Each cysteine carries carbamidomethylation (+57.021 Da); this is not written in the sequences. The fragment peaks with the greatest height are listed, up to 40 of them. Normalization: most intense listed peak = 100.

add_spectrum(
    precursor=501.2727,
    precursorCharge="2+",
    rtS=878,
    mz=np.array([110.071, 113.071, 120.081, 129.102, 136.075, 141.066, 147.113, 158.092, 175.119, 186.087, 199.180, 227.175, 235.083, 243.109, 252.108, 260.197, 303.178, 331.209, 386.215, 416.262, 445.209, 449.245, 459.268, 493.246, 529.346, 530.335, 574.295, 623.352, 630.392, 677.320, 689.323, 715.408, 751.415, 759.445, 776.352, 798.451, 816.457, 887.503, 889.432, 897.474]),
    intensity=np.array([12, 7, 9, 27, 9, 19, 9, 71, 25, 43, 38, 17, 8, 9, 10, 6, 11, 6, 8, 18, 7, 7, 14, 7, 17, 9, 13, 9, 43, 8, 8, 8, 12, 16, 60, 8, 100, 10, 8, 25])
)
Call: NAGETLLQR
Conf.: very high, 99%
Molecular formula: C41H72N14O15; Mass error: +0.7 ppm; Cleavages seen: 8 of 8; Precursor neutral mass: 1000.531 Da; Order taken from the database: none
Explained peaks: 816.457 = y7, 158.092 = a2, 186.087 = b2, 630.392 = y5, 199.180 = int. LL-CO, 175.119 = y1, 416.262 = y3, 529.346 = y4, 227.175 = int. LL, 303.178 = y2, 887.503 = y8, 243.109 = b3, 798.451 = y7-H2O

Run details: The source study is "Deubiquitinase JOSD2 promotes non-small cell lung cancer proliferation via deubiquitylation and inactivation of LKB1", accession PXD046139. The material is from Homo sapiens. Proteolytic enzyme: trypsin. Mass spectrometer Q Exactive Plus, fragmentation HCD.